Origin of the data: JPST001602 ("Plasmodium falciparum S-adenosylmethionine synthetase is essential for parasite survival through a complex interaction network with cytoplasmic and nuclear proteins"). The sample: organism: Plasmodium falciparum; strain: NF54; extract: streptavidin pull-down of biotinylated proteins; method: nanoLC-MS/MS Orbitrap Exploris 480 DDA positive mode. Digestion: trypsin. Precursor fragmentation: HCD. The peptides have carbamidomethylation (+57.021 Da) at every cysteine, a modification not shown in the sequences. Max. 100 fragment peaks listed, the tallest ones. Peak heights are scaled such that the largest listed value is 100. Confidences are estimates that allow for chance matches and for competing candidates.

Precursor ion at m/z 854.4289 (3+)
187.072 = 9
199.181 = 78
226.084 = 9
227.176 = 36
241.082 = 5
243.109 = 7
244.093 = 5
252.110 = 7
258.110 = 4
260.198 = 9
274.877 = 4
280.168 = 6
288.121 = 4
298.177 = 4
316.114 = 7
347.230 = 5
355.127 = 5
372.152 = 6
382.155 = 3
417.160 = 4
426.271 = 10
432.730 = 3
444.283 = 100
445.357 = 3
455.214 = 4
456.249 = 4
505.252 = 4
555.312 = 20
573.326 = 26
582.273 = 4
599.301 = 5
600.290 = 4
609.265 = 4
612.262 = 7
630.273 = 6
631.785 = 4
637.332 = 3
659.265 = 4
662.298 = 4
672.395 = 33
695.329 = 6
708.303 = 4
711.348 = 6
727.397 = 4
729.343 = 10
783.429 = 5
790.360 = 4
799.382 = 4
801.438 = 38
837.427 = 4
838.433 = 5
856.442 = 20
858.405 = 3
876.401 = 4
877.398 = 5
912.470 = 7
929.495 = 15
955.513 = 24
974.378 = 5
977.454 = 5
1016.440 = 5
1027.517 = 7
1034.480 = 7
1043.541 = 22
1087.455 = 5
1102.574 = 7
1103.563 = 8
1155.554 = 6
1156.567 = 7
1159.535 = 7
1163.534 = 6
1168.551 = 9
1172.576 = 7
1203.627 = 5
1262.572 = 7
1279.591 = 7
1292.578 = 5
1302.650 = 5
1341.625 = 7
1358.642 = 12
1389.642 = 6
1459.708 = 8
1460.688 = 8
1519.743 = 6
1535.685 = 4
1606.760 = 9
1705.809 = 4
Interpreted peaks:
int. GE: 187.072
a2+: 199.181
int. EN-H2O: 226.084
b2+: 227.176
int. NQ: 243.109
int. EN: 244.093
int. QE: 258.110
y2+: 260.198
int. PSI-H2O: 280.168
int. TGE: 288.121
int. PSI: 298.177
int. GEE: 316.114
y3+: 347.230
int. ENQ: 372.152
int. TGEE: 417.160
y4-H2O+: 426.271
y4+: 444.283
int. EVEP: 455.214
y8-H2O++: 456.249
y5-H2O+: 555.312
y5+: 573.326
b5-NH3+: 582.273
b5+: 599.301
y6+: 672.395
b6+: 727.397
y7-H2O+: 783.429
y7+: 801.438
b7-H2O+: 838.433
b7+: 856.442
y8-NH3+: 912.470
y8+: 929.495
b8+: 955.513
y9+: 1043.541
b9+: 1102.574
y10-NH3+: 1155.554
y10-NH3+ isotope: 1156.567
y20-NH3++: 1159.535
y10+: 1172.576
b10+: 1203.627
y12-NH3+: 1341.625
y12+: 1358.642
y13+: 1459.708
y14+: 1606.760
Candidate: IIEENKEVFTGEENQEVEPSIK
Confidence: secure
Mods: none | Error: +4.1 ppm | Neutral mass: 2560.265 Da | Termini: one end was not made by the enzyme | Residues the ladder does not order: E3-N5, G11-E12, I21-K22